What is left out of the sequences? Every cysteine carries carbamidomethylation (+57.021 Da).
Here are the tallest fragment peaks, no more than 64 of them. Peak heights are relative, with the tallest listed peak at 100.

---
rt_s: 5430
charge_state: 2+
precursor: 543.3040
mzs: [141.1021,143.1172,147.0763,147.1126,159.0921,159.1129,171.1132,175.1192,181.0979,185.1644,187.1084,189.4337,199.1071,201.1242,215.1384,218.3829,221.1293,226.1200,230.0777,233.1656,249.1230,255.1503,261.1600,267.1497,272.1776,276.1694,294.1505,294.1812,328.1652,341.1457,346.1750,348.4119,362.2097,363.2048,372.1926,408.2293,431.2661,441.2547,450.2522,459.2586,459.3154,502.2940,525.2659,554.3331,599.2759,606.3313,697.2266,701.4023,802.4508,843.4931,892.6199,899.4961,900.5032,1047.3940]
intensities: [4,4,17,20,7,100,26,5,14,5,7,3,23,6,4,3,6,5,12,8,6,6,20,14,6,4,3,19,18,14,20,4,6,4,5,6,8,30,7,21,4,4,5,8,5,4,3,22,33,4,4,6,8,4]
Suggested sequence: SVPTFLFFK [99%]
PTMs: none
Chemical formula: C56H80N10O12
Calculated mass: 1084.5957 Da
Intensity explained: 70%
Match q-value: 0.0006
Fragment assignments:
147.1126: y1
159.1129: a2
171.1132: int. PT-28
181.0979: int. PT-18
187.1084: b2
199.1071: int. PT
221.1293: int. TF-28
233.1656: int. FL-28
249.1230: int. TF
261.1600: int. FL
276.1694: y2-18
294.1812: y2
328.1652: int. PTF-18
346.1750: int. PTF
362.2097: int. TFL
408.2293: int. FLF
441.2547: y3
450.2522: y7^2
459.2586: int. PTFL
554.3331: y4
606.3313: int. PTFLF
701.4023: y5
802.4508: y6
899.4961: y7

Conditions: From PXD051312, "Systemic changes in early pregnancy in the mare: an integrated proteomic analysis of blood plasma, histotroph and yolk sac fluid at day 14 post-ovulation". Organism: Equus caballus. Cleaved with trypsin. Fragmentation = HCD.